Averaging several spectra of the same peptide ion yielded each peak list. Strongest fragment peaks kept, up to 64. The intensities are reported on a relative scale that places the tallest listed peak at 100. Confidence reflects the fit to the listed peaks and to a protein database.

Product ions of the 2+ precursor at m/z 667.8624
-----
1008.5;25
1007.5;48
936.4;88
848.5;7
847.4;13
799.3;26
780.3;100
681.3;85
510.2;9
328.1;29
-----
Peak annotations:
681.3: y7+
780.3: y8+
936.4: y10+
1007.5: y11+
328.1: b3+
1008.5: y11+ M+1
Putative IDs:
1. VDIAGVVGTGPHGR, strong, 90%
Modified residues: none | Monoisotopic mass: 1333.7102 Da | Bonds covered: 4 of 13

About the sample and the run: The biological material was derived from Zea mays. The spectra were recorded with HCD fragmentation. Low-resolution MS/MS; allow 0.5 m/z on fragment masses.